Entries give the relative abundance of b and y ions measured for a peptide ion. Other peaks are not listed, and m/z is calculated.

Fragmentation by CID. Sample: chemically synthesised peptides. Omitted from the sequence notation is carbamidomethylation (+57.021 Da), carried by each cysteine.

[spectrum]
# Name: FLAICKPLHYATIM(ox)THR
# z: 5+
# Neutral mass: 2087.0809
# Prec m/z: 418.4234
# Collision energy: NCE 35
138.413 [1] [y3^3]  156.593 [1] [y2^2]  175.119 [5] [y1]  187.425 [1] [y4^3]  207.116 [2] [y3^2]
225.120 [1] [y5^3]  258.802 [1] [y6^3]  261.160 [39] [b2]  280.634 [6] [y4^2]  282.481 [1] [y7^3]
312.178 [6] [y2]  332.197 [9] [b3]  336.836 [14] [y8^3]  337.176 [14] [y5^2]  360.872 [15] [b9^3]
367.207 [2] [b6^2]  382.522 [10] [y9^3]  387.700 [20] [y6^2]  413.226 [12] [y3]  415.733 [1] [b7^2]
423.219 [5] [y7^2]  438.906 [3] [b11^3]  445.281 [4] [b4]  452.568 [20] [y11^3]  472.588 [9] [b12^3]
495.266 [14] [y12^3]  504.750 [30] [y8^2]  510.283 [2] [b13^3]  540.805 [13] [b9^2]  548.610 [100] [y13^3]
559.295 [1] [b14^3]  560.261 [11] [y4]  573.280 [3] [y9^2]  586.304 [28] [y14^3]  605.312 [2] [b5]
609.983 [6] [y15^3]  622.336 [1] [b10^2]  629.822 [1] [y10^2]  638.664 [1] [b16^3]  647.678 [1] [y16^3]
657.855 [1] [b11^2]  673.345 [2] [y5]  678.348 [7] [y11^2]  708.379 [6] [b12^2]  733.407 [1] [b6]
742.396 [1] [y12^2]  774.393 [2] [y6]  822.411 [1] [y13^2]  845.430 [1] [y7]  943.543 [1] [b8]
1008.493 [1] [y8]

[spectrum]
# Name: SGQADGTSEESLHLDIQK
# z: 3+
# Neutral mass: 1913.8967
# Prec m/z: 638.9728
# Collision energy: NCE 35
252.145 [1] [y4^2]  273.119 [6] [b3]  275.171 [1] [y2]  344.156 [7] [b4]  377.216 [1] [y6^2]
388.255 [2] [y3]  459.183 [7] [b5]  477.274 [2] [y8^2]  503.282 [1] [y4]  516.205 [1] [b6]
541.796 [2] [y9^2]  606.317 [10] [y10^2]  616.366 [3] [y5]  617.253 [3] [b7]  649.833 [11] [y11^2]
650.276 [11] [b13^2]  700.357 [8] [y12^2]  704.285 [1] [b8]  706.818 [1] [b14^2]  728.868 [45] [y13^2]
753.425 [2] [y6]  764.332 [3] [b15^2]  786.381 [59] [y14^2]  820.874 [2] [b16^2]  821.900 [100] [y15^2]
833.327 [1] [b9]  866.509 [1] [y7]  884.903 [2] [b17^2]  885.929 [6] [y16^2]  953.541 [1] [y8]
962.370 [1] [b10]  1049.402 [1] [b11]  1082.584 [1] [y9]  1162.486 [1] [b12]  1211.627 [1] [y10]
1298.659 [1] [y11]  1299.545 [1] [b13]  1527.656 [1] [b15]

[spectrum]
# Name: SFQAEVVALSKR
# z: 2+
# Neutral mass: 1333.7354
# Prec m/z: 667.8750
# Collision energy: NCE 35
235.108 [10] [b2]  303.214 [7] [y2]  337.221 [1] [y6^2]  363.166 [19] [b3]  386.756 [1] [y7^2]
390.246 [51] [y3]  434.203 [17] [b4]  451.277 [1] [y8^2]  486.795 [8] [y9^2]  503.330 [39] [y4]
550.825 [65] [y10^2]  563.246 [21] [b5]  574.367 [94] [y5]  624.359 [14] [y11^2]  662.314 [1] [b6]
673.436 [72] [y6]  761.383 [13] [b7]  772.504 [89] [y7]  832.420 [14] [b8]  901.547 [81] [y8]
945.504 [8] [b9]  972.584 [100] [y9]  1032.536 [4] [b10]  1100.642 [18] [y10]  1160.631 [1] [b11]

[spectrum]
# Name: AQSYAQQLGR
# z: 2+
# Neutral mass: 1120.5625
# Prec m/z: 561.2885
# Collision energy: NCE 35
175.119 [2] [y1]  200.103 [22] [b2]  232.140 [16] [y2]  287.135 [9] [b3]  336.693 [1] [y6^2]
345.224 [19] [y3]  418.225 [1] [y7^2]  450.198 [5] [b4]  461.741 [6] [y8^2]  473.283 [16] [y4]
521.235 [7] [b5]  525.770 [4] [y9^2]  601.342 [24] [y5]  649.294 [7] [b6]  672.379 [29] [y6]
777.353 [8] [b7]  835.442 [29] [y7]  890.437 [17] [b8]  922.474 [100] [y8]  947.458 [2] [b9]
1050.533 [1] [y9]

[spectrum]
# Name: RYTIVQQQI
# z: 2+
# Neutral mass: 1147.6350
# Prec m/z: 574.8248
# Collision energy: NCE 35
260.160 [8] [y2]  267.655 [1] [b4^2]  317.190 [2] [b5^2]  320.172 [3] [b2]  381.219 [7] [b6^2]
388.219 [12] [y3]  421.219 [5] [b3]  445.248 [23] [b7^2]  509.277 [100] [b8^2]  516.278 [29] [y4]
534.303 [33] [b4]  615.346 [16] [y5]  633.372 [82] [b5]  728.430 [3] [y6]  761.430 [52] [b6]
829.478 [3] [y7]  889.489 [27] [b7]  992.541 [1] [y8]  1017.548 [4] [b8]

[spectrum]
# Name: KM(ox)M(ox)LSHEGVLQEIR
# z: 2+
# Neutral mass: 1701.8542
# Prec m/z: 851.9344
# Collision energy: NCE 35
276.138 [1] [b2]  288.203 [5] [y2]  417.246 [2] [y3]  423.173 [1] [b3]  445.199 [1] [b7^2]
472.264 [1] [y8^2]  523.244 [1] [b9^2]  536.257 [1] [b4]  540.793 [1] [y9^2]  545.304 [2] [y4]
579.786 [1] [b10^2]  584.309 [1] [y10^2]  623.289 [1] [b5]  640.852 [1] [y11^2]  658.388 [6] [y5]
708.336 [1] [b12^2]  714.369 [5] [y12^2]  757.457 [2] [y6]  760.348 [2] [b6]  764.879 [1] [b13^2]
787.887 [100] [y13^2]  814.478 [13] [y7]  889.391 [3] [b7]  943.521 [6] [y8]  946.412 [1] [b8]
1045.480 [2] [b9]  1080.580 [8] [y9]  1158.565 [1] [b10]  1167.612 [7] [y10]  1280.696 [3] [y11]
1286.623 [1] [b11]  1415.666 [3] [b12]  1427.731 [2] [y12]  1528.750 [2] [b13]  1574.766 [1] [y13]

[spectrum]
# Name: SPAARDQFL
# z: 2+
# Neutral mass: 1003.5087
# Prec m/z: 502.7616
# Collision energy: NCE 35
185.092 [7] [b2]  242.137 [1] [b5^2]  256.129 [11] [b3]  279.170 [25] [y2]  299.651 [2] [b6^2]
327.166 [5] [b4]  363.680 [8] [b7^2]  375.201 [1] [y6^2]  407.229 [2] [y3]  410.719 [8] [y7^2]
437.214 [100] [b8^2]  459.246 [39] [y8^2]  483.267 [12] [b5]  522.256 [2] [y4]  598.294 [10] [b6]
678.357 [14] [y5]  726.353 [45] [b7]  749.394 [21] [y6]  820.431 [27] [y7]  873.421 [20] [b8]
917.484 [1] [y8]

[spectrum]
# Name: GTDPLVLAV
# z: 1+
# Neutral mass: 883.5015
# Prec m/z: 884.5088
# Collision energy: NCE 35
274.103 [1] [b3]  302.207 [1] [y3]  371.156 [1] [b4]  401.276 [1] [y4]  484.240 [2] [b5]
514.360 [1] [y5]  583.309 [40] [b6]  611.413 [10] [y6]  696.393 [76] [b7]  726.440 [1] [y7]
767.430 [100] [b8]  827.487 [1] [y8]

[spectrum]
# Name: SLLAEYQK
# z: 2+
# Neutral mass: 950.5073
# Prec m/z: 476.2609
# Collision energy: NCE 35
147.113 [9] [y1]  201.123 [41] [b2]  275.171 [3] [y2]  284.142 [1] [y4^2]  314.207 [26] [b3]
319.661 [1] [y5^2]  376.203 [26] [y6^2]  385.245 [9] [b4]  432.745 [3] [y7^2]  438.235 [13] [y3]
514.287 [6] [b5]  567.277 [21] [y4]  638.314 [72] [y5]  677.350 [3] [b6]  751.398 [100] [y6]
805.409 [38] [b7]  864.483 [1] [y7]

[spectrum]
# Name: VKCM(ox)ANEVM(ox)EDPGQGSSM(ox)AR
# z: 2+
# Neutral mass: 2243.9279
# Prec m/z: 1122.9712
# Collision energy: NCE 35
388.201 [1] [b3]  393.191 [1] [y3]  480.223 [1] [y4]  511.222 [1] [y10^2]  535.237 [1] [b4]
567.255 [1] [y5]  606.274 [1] [b5]  624.277 [3] [y6]  670.270 [1] [b11^2]  718.796 [1] [b12^2]
720.317 [1] [b6]  747.307 [1] [b13^2]  752.336 [1] [y7]  763.317 [1] [y14^2]  809.357 [1] [y8]
811.336 [1] [b14^2]  820.338 [1] [y15^2]  839.847 [1] [b15^2]  849.359 [2] [b7]  855.857 [1] [y16^2]
883.363 [1] [b16^2]  906.410 [100] [y9]  948.428 [4] [b8]  1009.390 [2] [y18^2]  1021.437 [7] [y10]
1035.915 [1] [b19^2]  1073.437 [2] [y19^2]  1095.463 [3] [b9]  1150.479 [2] [y11]  1224.506 [5] [b10]
1297.515 [6] [y12]  1339.533 [66] [b11]  1396.583 [4] [y13]  1436.585 [1] [b12]  1493.607 [1] [b13]
1525.626 [2] [y14]  1621.666 [2] [b14]  1639.669 [1] [y15]  1678.687 [1] [b15]  1710.706 [1] [y16]
1765.719 [1] [b16]  1857.741 [1] [y17]

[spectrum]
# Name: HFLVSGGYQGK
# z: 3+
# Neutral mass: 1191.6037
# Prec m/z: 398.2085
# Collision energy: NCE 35
143.071 [1] [b2^2]  147.113 [2] [y1]  204.134 [4] [y2]  248.132 [3] [y4^2]  249.147 [17] [b4^2]
276.642 [15] [y5^2]  285.135 [10] [b2]  292.663 [14] [b5^2]  321.174 [6] [b6^2]  332.193 [12] [y3]
348.669 [100] [y7^2]  349.685 [20] [b7^2]  398.203 [2] [y8^2]  398.219 [2] [b3]  431.216 [7] [b8^2]
454.745 [1] [y9^2]  495.246 [21] [b9^2]  495.256 [21] [y4]  497.287 [66] [b4]  528.280 [1] [y10^2]
552.278 [24] [y5]  584.319 [21] [b5]  609.299 [22] [y6]  641.341 [5] [b6]  696.331 [13] [y7]
698.362 [6] [b7]  795.400 [1] [y8]  861.425 [1] [b8]